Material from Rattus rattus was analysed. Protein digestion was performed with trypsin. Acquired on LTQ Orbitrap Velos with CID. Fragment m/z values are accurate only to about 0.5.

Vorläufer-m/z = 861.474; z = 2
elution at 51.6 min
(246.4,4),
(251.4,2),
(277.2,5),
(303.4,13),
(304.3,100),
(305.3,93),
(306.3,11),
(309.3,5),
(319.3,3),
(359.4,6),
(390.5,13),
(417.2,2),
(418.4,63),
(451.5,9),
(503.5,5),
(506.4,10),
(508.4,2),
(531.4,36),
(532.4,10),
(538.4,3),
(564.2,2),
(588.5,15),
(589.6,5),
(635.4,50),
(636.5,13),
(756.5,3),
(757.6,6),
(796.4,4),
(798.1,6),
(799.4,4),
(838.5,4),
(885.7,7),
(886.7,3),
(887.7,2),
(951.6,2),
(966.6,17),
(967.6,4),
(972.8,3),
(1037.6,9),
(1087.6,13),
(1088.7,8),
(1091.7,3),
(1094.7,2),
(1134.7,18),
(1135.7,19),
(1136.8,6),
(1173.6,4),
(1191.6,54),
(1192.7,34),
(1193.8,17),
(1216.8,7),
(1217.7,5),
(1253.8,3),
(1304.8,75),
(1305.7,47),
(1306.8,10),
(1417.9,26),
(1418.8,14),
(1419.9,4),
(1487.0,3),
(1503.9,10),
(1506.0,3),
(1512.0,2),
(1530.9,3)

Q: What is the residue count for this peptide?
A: 13 residues long.

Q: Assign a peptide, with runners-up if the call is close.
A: (itraq8)-ILGPAESDEFLAR
Reliability: 0.99
Close rivals: none in contention

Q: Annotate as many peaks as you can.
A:
| m/z | ion |
|---|---|
| 246.4 | y2 |
| 359.4 | y3 |
| 390.5 | a1 |
| 418.4 | b1 |
| 503.5 | a2 |
| 506.4 | y4 |
| 531.4 | b2 |
| 532.4 | b2 iso1 |
| 588.5 | b3 |
| 589.6 | b3 iso1 |
| 635.4 | y5 |
| 636.5 | y5 iso1 |
| 756.5 | b5 |
| 885.7 | b6 |
| 886.7 | b6 iso1 |
| 966.6 | y8 |
| 967.6 | y8 iso1 |
| 972.8 | b7 |
| 1037.6 | y9 |
| 1087.6 | b8 |
| 1088.7 | b8 iso1 |
| 1134.7 | y10 |
| 1173.6 | y11-H2O |
| 1191.6 | y11 |
| 1192.7 | y11 iso1 |
| 1216.8 | b9 |
| 1217.7 | b9 iso1 |
| 1304.8 | y12 |
| 1305.7 | y12 iso1 |
| 1530.9 | b12-NH3 |

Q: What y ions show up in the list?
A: y2, y3, y4, y5, y8, y9, y10, y11 and y12.

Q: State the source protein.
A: E3 ubiquitin-protein ligase UBR4 (Ubr4, Q2TL32, Rattus norvegicus), residues 1338 to 1350; number of other genes with the same peptide: 1.

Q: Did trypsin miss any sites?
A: No.